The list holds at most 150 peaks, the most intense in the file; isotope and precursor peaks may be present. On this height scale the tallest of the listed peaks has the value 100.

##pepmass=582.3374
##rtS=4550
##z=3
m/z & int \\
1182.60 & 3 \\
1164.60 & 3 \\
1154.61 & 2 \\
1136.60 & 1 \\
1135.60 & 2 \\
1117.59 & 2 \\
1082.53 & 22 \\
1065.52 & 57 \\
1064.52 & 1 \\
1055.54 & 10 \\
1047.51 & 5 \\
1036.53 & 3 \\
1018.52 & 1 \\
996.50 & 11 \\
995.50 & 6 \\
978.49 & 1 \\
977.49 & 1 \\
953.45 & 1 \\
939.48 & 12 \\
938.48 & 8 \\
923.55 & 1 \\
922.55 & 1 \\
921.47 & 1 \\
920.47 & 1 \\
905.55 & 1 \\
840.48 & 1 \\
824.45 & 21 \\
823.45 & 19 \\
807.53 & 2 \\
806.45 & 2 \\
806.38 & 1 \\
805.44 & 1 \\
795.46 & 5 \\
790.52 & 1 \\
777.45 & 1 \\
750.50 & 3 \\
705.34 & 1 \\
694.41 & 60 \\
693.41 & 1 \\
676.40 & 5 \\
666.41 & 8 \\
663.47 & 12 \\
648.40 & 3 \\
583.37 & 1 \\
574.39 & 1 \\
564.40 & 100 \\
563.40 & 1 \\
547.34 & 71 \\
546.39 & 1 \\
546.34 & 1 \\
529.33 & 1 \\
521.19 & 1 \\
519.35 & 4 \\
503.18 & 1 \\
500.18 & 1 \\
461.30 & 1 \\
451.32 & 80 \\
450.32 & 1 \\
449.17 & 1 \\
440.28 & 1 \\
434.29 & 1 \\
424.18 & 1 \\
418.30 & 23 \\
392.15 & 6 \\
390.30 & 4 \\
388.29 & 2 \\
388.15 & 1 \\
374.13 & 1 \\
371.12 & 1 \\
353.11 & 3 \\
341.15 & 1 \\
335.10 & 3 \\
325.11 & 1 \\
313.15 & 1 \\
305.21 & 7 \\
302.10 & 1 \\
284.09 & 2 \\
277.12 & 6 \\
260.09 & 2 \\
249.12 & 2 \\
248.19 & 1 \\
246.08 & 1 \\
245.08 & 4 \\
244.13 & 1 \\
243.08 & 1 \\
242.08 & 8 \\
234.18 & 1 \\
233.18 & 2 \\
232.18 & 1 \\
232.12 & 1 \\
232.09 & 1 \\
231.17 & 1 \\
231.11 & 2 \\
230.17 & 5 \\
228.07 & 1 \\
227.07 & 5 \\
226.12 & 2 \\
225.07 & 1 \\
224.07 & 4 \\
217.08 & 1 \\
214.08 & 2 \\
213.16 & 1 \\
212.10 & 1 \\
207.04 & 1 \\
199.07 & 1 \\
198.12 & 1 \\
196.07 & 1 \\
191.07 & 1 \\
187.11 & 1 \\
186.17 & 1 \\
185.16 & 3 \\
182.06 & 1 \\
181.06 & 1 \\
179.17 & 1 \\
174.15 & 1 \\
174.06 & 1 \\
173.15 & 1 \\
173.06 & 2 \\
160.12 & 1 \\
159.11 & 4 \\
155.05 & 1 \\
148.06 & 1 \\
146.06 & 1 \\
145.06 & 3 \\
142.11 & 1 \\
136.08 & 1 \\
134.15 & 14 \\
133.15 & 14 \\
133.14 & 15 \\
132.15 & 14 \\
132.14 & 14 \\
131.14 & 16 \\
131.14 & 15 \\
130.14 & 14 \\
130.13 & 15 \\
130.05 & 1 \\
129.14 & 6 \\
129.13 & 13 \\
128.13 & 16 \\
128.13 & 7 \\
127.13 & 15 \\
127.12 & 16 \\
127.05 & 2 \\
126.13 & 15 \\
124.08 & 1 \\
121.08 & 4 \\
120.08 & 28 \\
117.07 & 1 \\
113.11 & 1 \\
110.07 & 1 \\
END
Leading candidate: [+304.2071]-LEFEDGSVLK[+304.2071]
How sure: 99%
PTMs: a TMTpro tag on the N-terminus and a TMTpro tag on K10; Calculated mass: 1743.9904 Da; Precursor error: -0.0 ppm; Share of listed intensity explained: 80%; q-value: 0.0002; Order taken from the database: none
Marked peaks: 117.07 = internal-GS-28, 120.08 = imm. F, 121.08 = imm. F M+1, 126.13 = tag reporter, 127.05 = internal-GS-18, 127.12 = tag reporter, 127.13 = tag reporter, 128.13 = tag reporter, 128.13 = tag reporter, 129.13 = tag reporter, 129.14 = tag reporter, 130.13 = tag reporter, 130.14 = tag reporter, 131.14 = tag reporter, 131.14 = tag reporter, 132.14 = tag reporter, 132.15 = tag reporter, 133.14 = tag reporter, 133.15 = tag reporter, 134.15 = tag reporter, 145.06 = internal-GS, 146.06 = internal-GS M+1, 159.11 = internal-SV-28, 160.12 = internal-SV-28 M+1, 173.06 = internal-DG, 174.06 = internal-DG M+1, 185.16 = internal-VL-28, 186.17 = internal-VL-28 M+1, 187.11 = internal-SV, 213.16 = internal-VL, 217.08 = internal-ED-28, 226.12 = internal-GSV-18, 227.07 = internal-ED-18, 228.07 = internal-ED-18 M+1, 242.08 = internal-DGS-18, 243.08 = internal-DGS-18 M+1, 244.13 = internal-GSV, 245.08 = internal-ED, 246.08 = internal-ED M+1, 249.12 = internal-EF-28, 260.09 = internal-DGS, 277.12 = internal-EF, 284.09 = internal-EDG-18, 302.10 = internal-EDG, 305.21 = cleaved tag, 374.13 = internal-FED-18, 390.30 = a1, 392.15 = internal-FED, 418.30 = b1, 434.29 = y1-17, 449.17 = internal-FEDG, 451.32 = y1, 519.35 = a2, 521.19 = internal-EFED, 529.33 = b2-18, 546.39 = y2-18, 547.34 = b2, 564.40 = y2, 663.47 = y3, 666.41 = a3, 676.40 = b3-18, 694.41 = b3, 750.50 = y4, 795.46 = a4, 805.44 = b4-18, 807.53 = y5, 823.45 = b4, 920.47 = b5-18, 921.47 = b5-18 M+1, 922.55 = y6, 938.48 = b5, 977.49 = b6-18, 995.50 = b6, 1064.52 = b7-18, 1082.53 = b7

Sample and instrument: The origin of the sample is Rattus norvegicus. Recorded for this sample: material: hippocampus; time: young adult (8 weeks old at start); tmt mix: ethanol gavage and water gavage rats; fraction: 23. The proteins were cleaved with trypsin. Measured on Q Exactive HF.